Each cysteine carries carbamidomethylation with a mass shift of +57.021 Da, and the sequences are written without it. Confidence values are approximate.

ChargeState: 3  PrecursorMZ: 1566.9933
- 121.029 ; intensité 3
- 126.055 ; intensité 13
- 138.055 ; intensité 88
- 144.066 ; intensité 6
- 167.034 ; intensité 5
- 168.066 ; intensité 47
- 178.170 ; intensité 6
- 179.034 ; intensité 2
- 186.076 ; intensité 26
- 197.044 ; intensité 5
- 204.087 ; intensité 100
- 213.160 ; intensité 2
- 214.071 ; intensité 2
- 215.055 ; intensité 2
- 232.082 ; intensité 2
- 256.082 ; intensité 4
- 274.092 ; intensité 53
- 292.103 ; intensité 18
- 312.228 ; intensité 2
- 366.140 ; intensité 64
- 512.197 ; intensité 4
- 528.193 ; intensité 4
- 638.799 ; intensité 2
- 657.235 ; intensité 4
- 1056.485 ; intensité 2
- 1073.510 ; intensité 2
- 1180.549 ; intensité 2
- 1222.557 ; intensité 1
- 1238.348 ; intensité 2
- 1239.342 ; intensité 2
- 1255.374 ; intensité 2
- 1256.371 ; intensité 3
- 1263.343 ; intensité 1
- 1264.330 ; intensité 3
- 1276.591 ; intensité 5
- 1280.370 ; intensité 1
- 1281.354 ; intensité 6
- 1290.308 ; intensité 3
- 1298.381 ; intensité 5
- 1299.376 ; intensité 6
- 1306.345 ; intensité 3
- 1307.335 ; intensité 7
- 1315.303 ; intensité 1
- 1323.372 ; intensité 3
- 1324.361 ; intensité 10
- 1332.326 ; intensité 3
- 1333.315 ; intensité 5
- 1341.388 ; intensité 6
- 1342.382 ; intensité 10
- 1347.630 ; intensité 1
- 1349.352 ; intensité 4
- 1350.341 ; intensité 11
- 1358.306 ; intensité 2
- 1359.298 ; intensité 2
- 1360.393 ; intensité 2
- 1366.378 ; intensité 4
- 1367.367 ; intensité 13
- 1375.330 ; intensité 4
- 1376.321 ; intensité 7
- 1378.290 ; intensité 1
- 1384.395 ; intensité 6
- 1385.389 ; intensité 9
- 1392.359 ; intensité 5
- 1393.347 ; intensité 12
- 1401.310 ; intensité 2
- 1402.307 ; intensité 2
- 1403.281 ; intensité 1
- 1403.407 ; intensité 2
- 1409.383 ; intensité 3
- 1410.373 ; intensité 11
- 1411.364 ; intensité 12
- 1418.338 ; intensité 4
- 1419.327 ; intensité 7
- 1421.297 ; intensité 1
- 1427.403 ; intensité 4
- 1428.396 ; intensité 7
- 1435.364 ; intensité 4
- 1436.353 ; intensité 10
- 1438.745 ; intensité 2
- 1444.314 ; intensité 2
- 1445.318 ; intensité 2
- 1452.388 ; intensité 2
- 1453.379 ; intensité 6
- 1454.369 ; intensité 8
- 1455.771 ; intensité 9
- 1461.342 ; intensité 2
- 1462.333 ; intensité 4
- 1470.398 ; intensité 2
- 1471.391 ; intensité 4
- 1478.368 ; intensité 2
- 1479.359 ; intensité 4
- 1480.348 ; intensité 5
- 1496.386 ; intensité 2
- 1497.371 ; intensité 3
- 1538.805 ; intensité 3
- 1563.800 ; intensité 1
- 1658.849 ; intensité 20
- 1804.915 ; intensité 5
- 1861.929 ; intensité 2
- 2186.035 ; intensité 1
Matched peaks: y10 at 1073.510, b2 +VL at 213.160, b3 +V at 312.228, y10-17 at 1056.485, HexNAc fragment oxonium at 138.055, HexNAc fragment oxonium at 144.066, HexNAc-2H2O oxonium at 168.066, HexNAc-H2O oxonium at 186.076, HexNAc oxonium at 204.087, NeuAc-H2O oxonium at 274.092, NeuAc oxonium at 292.103, HexHexNAc oxonium at 366.140, HexHexNAcFuc oxonium at 512.197, Hex2HexNAc oxonium at 528.193, HexHexNAcNeuAc oxonium at 657.235, Y0 at 1455.771, Y1 at 1658.849, Y1+Fuc at 1804.915, Y2 at 1861.929, Y4 at 2186.035
Sequence: VLVAPPSEEANTTK plus an N-glycan near 3243 Da; its composition is open
Confidence: fairly high
Precursor neutral mass: 4697.958 Da

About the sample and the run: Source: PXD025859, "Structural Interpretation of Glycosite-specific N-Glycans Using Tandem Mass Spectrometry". Cleaved with trypsin. Run on Orbitrap Fusion Lumos, fragmented with HCD.